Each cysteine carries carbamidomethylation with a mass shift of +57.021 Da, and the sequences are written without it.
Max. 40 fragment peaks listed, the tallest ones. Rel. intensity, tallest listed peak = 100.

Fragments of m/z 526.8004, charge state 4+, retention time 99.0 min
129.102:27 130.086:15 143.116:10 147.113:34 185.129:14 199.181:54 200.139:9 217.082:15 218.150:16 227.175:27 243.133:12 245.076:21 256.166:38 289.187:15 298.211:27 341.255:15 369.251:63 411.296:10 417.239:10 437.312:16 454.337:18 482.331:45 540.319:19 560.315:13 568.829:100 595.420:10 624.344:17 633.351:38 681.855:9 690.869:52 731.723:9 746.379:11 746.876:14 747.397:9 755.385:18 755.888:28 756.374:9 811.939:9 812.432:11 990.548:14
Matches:
- LLAALLEDEGGS(-h2o)GRPLLQAAK - moderate, 80%
Interpreted peaks:
129.102 27 y(1)-H2O
130.086 15 y(1)-NH3
143.116 10 ?
147.113 34 y(1)
185.129 14 internal LA
199.181 54 a(2)
200.139 9 y(2)-H2O
217.082 15 internal ED-CO
218.150 16 y(2)
227.175 27 b(2)
243.133 12 internal LE
245.076 21 internal ED
256.166 38 internal LAA
289.187 15 y(3)
298.211 27 b(3)
341.255 15 a(4)
369.251 63 b(4)
411.296 10 ?
417.239 10 y(4)
437.312 16 ?
454.337 18 a(5)
482.331 45 b(5)
540.319 19 y(11) 2+
560.315 13 y(12)-NH3 2+
568.829 100 y(12) 2+
595.420 10 b(6)
624.344 17 y(13)-H2O 2+
633.351 38 y(13) 2+
681.855 9 y(14)-H2O 2+
690.869 52 y(14) 2+
731.723 9 ?
746.379 11 y(15)-H2O 2+
746.876 14 y(15)-NH3 2+
747.397 9 ?
755.385 18 y(15) 2+
755.888 28 y(15) 2+ isotope
756.374 9 ?
811.939 9 y(16) 2+
812.432 11 ?
990.548 14 ?

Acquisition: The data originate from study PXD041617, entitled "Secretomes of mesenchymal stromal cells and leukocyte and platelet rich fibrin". In terms of species, the sample is from Homo sapiens. Recorded for this sample: material: L-PRF conditioned medium; extract: conditioned medium, 3 kDa ultrafiltration. Digestion of the proteins employed trypsin. Spectra were acquired by HCD fragmentation; the instrument was LTQ Orbitrap Elite.